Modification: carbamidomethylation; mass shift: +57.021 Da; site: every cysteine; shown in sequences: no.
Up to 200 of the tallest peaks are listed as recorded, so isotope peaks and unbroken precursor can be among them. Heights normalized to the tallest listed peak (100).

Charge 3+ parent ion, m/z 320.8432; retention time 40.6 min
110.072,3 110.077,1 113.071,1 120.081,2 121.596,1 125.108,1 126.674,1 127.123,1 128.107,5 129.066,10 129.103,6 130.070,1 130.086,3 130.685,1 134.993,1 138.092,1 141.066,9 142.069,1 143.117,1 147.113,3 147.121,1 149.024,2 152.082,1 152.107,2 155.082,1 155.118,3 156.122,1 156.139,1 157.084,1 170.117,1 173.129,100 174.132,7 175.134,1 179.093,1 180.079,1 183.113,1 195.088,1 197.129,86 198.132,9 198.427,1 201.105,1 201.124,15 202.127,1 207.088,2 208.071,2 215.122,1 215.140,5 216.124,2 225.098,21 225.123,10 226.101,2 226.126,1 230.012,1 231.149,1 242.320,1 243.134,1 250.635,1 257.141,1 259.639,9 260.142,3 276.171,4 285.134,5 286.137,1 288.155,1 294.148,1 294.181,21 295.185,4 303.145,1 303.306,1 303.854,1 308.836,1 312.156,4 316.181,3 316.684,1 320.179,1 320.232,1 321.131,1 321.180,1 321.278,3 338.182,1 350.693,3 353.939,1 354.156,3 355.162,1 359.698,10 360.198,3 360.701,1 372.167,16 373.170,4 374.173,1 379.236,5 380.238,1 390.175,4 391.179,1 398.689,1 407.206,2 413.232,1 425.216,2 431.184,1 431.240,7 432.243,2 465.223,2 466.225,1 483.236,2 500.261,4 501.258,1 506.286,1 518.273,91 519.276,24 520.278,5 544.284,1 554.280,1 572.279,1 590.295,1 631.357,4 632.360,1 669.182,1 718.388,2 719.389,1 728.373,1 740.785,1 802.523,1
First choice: Q[Deamidated]LSISHFK
Chance of being right: 0.99
PTMs: deamidation on Q1; Chemical formula: C44H69N11O13; Calculated monoisotopic mass: 959.5076 Da; Precursor error: +0.1 ppm; Backbone bonds with an ion: 6 of 7; Source protein: Dimethyladenosine transferase 1, mitochondrial (TFB1M, Q8WVM0); Location: 294-301; Taxon: Homo sapiens; Order not fixed by the main ion series: Q1-L2
Assigned peaks: imm H (110.072), imm F (120.081), y1-H2O (129.103), y1-NH3 (130.086), y1 (147.113), a2 (215.140), y3++ (216.124), b2-H2O (225.123), b2-H2O iso1 (226.126), b2 (243.134), y4-H2O++ (250.635), y4++ (259.639), y4++ iso1 (260.142), y2-H2O (276.171), int(SIS) (288.155), y2 (294.181), y2 iso1 (295.185), b3-H2O (312.156), y5++ (316.181), y5++ iso1 (316.684), int(ISH) (338.182), y6-H2O++ (350.693), int(SHF-H2O) (354.156), int(SHF-H2O) iso1 (355.162), y6++ (359.698), y6++ iso1 (360.198), y6++ iso2 (360.701), int(SHF) (372.167), int(SHF) iso1 (373.170), int(SHF) iso2 (374.173), y3-H2O (413.232), int(SISH) (425.216), y3 (431.240), y3 iso1 (432.243), y4-H2O (500.261), y4 (518.273), y4 iso1 (519.276), y4 iso2 (520.278), y5 (631.357), y5 iso1 (632.360), y6 (718.388), y6 iso1 (719.389)

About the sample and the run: The biological source of the sample is Homo sapiens. Enzyme used for proteolysis: trypsin. Precursors were fragmented using HCD.